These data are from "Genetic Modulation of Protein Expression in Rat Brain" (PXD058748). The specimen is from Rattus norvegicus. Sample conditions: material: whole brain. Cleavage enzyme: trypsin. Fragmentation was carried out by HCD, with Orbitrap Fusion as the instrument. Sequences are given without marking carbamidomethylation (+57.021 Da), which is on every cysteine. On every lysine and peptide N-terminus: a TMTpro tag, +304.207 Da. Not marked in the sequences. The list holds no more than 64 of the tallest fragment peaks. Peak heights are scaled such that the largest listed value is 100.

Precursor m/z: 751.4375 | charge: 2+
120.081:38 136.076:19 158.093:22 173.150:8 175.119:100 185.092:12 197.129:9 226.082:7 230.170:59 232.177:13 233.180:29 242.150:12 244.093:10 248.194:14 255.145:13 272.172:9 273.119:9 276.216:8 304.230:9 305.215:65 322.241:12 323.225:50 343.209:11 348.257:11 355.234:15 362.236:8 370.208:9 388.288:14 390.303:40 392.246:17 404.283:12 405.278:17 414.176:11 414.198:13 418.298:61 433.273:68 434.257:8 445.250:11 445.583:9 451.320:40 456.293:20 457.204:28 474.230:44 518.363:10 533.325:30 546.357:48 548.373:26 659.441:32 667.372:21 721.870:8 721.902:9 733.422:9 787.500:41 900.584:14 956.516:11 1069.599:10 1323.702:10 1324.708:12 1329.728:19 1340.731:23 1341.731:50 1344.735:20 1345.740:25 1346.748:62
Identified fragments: 175.119 = y1 +R, 474.230 = y4 +PSD, 956.516 = y8, 1069.599 = y9 +L, 433.273 = b1 +Q, 546.357 = b2 +L, 659.441 = b3 +L, 787.500 = b4 +Q, 900.584 = b5 +L, 158.093 = y1-NH3, 273.119 = y2-NH3, 457.204 = y4-NH3, 405.278 = a1, 518.363 = a2, 355.234 = int. LLQ, 370.208 = int. QLQ, 305.215 = whole tag
Ranking:
#1 QLLQLQPSDR (prob. 0.99)
PTMs: only the fixed ones; Elemental formula: C59[13C]7H113N17[15N]2O20; Calculated mass: 1500.8585 Da; Share of listed intensity explained: 37%; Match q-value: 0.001; Protein's organism: Rattus norvegicus